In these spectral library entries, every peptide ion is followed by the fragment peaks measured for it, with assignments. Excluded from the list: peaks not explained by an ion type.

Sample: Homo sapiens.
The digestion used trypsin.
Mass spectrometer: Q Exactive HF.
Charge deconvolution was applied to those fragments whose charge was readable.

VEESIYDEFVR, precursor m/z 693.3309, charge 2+
1286.589,18 [y10+];
1157.546,70 [y9+];
941.479,21 [y7+];
828.388,100 [y6+];
665.325,26 [y5+];
550.301,81 [y4+];
421.257,15 [y3+];
408.138,13 [YDE internal];
404.231,10 [y3-NH3+];
279.098,16 [YD internal];
247.145,13 [FV internal];
229.118,69 [b2+];
201.124,90 [a2+];
175.119,53 [y1+];
158.091,10 [y1-NH3+]
Probability correct: 99%

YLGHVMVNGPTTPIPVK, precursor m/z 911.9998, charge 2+
1352.757,37 [y13+];
1253.690,70 [y12+];
1252.619,8 [b12-H2O+];
1122.647,14 [y11+];
1023.580,22 [y10+];
971.474,17 [b9+];
914.460,12 [b8+];
909.534,23 [y9+];
902.991,8 [p-H2O++];
852.523,10 [y8+];
800.406,20 [b7+];
701.339,23 [b6+];
570.300,34 [b5+];
553.373,37 [y5+];
542.309,30 [a5+];
471.232,44 [b4+];
443.239,29 [a4+];
425.194,8 [GHVM internal];
343.233,100 [y3+];
294.156,18 [GHV internal];
249.160,8 [a2+];
246.181,11 [y2+];
211.145,9 [PI internal];
197.128,16 [PV internal];
195.087,14 [GH internal];
183.149,8 [PI-CO internal];
169.134,23 [PV-CO internal];
167.092,17 [GH-CO internal];
147.113,31 [y1+]
Probability correct: 99%

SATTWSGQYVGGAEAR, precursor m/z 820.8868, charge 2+
1381.649,11 [y13+];
1280.603,37 [y12+];
1263.576,2 [y12-NH3+];
1094.525,100 [y11+];
1077.500,9 [y11-NH3+];
1007.490,55 [y10+];
990.460,4 [y10-NH3+];
950.467,9 [y9+];
933.439,5 [y9-NH3+];
659.348,22 [y7+];
616.274,2 [b6-H2O+];
560.279,35 [y6+];
543.249,4 [y6-NH3+];
529.238,6 [b5-H2O+];
503.259,7 [y5+];
446.235,2 [y4+];
375.198,3 [y3+];
343.161,17 [b4-H2O+];
288.135,5 [TW internal];
274.119,3 [WS internal];
273.118,2 [SGQ internal];
270.122,2 [TW-H2O internal];
260.138,3 [TW-CO internal];
260.123,3 [b3+];
246.156,15 [y2+];
242.113,9 [b3-H2O+];
203.103,2 [TT internal];
185.093,10 [TT-H2O internal];
175.119,8 [y1+];
159.091,13 [imm(W)];
159.076,8 [b2+];
157.097,2 [VG internal]
Probability correct: 99%